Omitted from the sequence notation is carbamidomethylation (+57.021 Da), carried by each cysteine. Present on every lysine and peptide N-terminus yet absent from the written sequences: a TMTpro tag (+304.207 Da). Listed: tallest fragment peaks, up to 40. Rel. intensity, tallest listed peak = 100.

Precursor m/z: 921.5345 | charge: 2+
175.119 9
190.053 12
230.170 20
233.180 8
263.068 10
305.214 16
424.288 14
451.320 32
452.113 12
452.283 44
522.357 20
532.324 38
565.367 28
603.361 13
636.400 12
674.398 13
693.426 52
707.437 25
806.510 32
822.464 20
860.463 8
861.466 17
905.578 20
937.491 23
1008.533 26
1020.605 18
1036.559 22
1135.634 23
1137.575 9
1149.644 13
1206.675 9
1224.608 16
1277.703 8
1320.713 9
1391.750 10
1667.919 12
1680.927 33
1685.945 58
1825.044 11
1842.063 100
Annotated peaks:
intact tag	305.214
a1	424.288
y1	451.320
b1	452.283
y2	522.357
b2	565.367
y3	636.400
b3	693.426
y4	707.437
b4	806.510
y5	822.464
b5	905.578
y6	937.491
b6	1020.605
y7	1036.559
b7	1135.634
y8	1149.644
b8	1206.675
y9	1277.703
b9	1320.713
b10	1391.750
prec	1842.063
Peptide call: FLQIVDDANAK
Estimated probability: 99%
Mods: only the fixed ones; Molecular formula: C71[13C]14H138N16[15N]4O24; Backbone bonds with an ion: 10 of 10; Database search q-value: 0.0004; Protein match: Dual specificity protein phosphatase 23 (DUSP23, A0A9F5N267); Residues: 146-156; Species: Python bivittatus

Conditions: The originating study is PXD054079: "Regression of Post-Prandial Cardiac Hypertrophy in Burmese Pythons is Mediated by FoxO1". Origin (species): Python bivittatus. Experimental condition: material: heart ventricle tissue; mixed: pooled feeding timepoints (TMT multiplex). Enzyme: trypsin. The spectra were recorded on Q Exactive HF-X. Fragments with a clear isotope pattern were recalculated as singly charged ions.